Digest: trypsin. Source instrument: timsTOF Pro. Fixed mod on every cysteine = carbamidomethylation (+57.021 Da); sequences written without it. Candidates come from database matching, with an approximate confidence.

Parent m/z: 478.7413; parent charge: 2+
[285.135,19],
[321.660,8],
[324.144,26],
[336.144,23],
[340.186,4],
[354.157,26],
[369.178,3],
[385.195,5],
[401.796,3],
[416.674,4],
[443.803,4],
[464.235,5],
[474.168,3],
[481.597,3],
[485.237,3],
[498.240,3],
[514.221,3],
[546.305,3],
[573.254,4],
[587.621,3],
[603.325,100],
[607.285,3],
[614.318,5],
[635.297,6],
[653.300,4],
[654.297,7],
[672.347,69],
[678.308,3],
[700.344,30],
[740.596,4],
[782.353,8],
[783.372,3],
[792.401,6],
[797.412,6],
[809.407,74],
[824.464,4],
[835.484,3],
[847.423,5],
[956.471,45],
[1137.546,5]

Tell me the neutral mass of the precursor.
From (m/z − 1.00728) × 2 we get 955.468 Da.

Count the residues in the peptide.
A total of 7 residues.

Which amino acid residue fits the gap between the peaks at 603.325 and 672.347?
Gap 69.022: serine (S) with dehydration, residue mass 69.021.

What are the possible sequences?
FHS[Dehydrated]WLER
How sure: probable, 90%
Lower-ranked matches: none close

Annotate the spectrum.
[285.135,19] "b2",
[321.660,8] "unknown",
[324.144,26] "unknown",
[336.144,23] "b3-H2O",
[340.186,4] "unknown",
[354.157,26] "b3",
[369.178,3] "unknown",
[385.195,5] "unknown",
[401.796,3] "unknown",
[416.674,4] "unknown",
[443.803,4] "unknown",
[464.235,5] "unknown",
[474.168,3] "unknown",
[481.597,3] "unknown",
[485.237,3] "unknown",
[498.240,3] "unknown",
[514.221,3] "unknown",
[546.305,3] "unknown",
[573.254,4] "unknown",
[587.621,3] "unknown",
[603.325,100] "y4",
[607.285,3] "unknown",
[614.318,5] "unknown",
[635.297,6] "unknown",
[653.300,4] "unknown",
[654.297,7] "unknown",
[672.347,69] "y5",
[678.308,3] "unknown",
[700.344,30] "unknown",
[740.596,4] "unknown",
[782.353,8] "unknown",
[783.372,3] "unknown",
[792.401,6] "unknown",
[797.412,6] "unknown",
[809.407,74] "y6",
[824.464,4] "unknown",
[835.484,3] "unknown",
[847.423,5] "unknown",
[956.471,45] "prec",
[1137.546,5] "unknown"